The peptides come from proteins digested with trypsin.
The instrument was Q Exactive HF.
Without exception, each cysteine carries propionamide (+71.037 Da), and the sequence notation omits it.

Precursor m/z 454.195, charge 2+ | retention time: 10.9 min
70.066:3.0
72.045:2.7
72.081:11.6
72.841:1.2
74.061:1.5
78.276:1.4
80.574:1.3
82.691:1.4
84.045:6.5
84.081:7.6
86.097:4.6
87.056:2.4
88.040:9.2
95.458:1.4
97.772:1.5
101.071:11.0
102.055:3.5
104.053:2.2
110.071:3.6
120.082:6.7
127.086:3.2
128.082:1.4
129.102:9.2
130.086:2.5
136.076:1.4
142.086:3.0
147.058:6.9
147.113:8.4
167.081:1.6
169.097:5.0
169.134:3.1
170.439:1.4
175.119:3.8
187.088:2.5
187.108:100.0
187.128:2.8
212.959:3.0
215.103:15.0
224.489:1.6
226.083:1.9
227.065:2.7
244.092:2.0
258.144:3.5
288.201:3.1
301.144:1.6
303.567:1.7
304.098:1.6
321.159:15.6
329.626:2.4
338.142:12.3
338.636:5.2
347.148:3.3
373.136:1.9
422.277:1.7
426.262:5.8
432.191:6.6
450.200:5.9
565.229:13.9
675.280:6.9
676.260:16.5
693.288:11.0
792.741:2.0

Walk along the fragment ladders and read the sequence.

The precursor at m/z 454.195 with charge 2+ has a neutral mass of 906.375 Da.

Series: y; read from: C-terminus; start: water plus a proton (19.018):
y1 147.113: +128.095 = K
y2 321.159: +174.046 = C(+71.04)
y3 450.200: +129.041 = E
y4 565.229: +115.029 = D
y5 693.288: +128.059 = Q
From the last y ion to the intact peptide (MH+): 214.09 = tentatively D + V, order unknown

That gives <214.09>QDECK; these steps do not settle the rest.

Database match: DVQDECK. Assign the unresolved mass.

214.09 Da is DV, whose residues add up to 214.095.
The whole peptide comes to 906.375 Da, against 906.375 measured.

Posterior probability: 99%
Fragment assignments: {"imm(V)": 72.081, "imm(E-18)": 84.045, "imm(K-17)": 84.081, "a1": 88.040, "imm(Q)": 101.071, "imm(E)": 102.055, "y1-18": 129.102, "y1-17": 130.086, "y1": 147.113, "a2": 187.108, "b2": 215.103, "QD internal": 244.092, "EC internal": 304.098, "y2": 321.159, "y5-18^2+": 338.142, "y5-17^2+": 338.636, "y5^2+": 347.148, "QDE internal": 373.136, "y3-18": 432.191, "y3": 450.200, "y4": 565.229, "y5-18": 675.280, "y5-17": 676.260, "y5": 693.288}